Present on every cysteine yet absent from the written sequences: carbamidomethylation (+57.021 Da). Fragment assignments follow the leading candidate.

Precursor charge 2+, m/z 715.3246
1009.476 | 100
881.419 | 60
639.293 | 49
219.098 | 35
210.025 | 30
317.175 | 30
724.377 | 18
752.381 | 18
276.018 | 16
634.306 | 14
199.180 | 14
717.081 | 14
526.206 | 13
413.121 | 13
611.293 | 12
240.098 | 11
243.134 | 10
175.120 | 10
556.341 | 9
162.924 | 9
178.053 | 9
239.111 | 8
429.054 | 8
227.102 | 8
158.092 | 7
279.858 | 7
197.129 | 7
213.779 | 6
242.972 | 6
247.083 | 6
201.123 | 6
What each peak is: {"199.18": "a2", "219.10": "y2", "243.13": "internal-IE", "526.21": "internal-LCDH", "611.29": "a5", "639.29": "b5", "724.38": "a6", "752.38": "b6", "881.42": "b7", "1009.48": "b8"}
Shortlist: {"LLCDHIEQMAAE": "fairly high"}
Mods: only the fixed ones
Mass error: -2.2 ppm
Explained intensity: 58%
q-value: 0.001
Measured neutral mass: 1428.635 Da
Order not fixed by the main ion series: L1-H5, M9-A10, A11-E12

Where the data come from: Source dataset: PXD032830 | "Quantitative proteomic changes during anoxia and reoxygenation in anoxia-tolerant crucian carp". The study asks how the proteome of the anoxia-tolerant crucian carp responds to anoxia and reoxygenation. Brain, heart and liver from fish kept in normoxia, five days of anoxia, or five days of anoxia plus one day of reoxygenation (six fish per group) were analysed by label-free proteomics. Tissue lysis, acetone precipitation, reduction and alkylation, trypsin digestion, ZipTip C18 cleanup; nano-LC on a 50 cm PepMap C18 column with a Q Exactive, data-dependent top-10 HCD, label-free quantification. Sample details: organism: Carassius carassius. The protein sample was treated with trypsin for digestion. Instrument of acquisition: Q Exactive.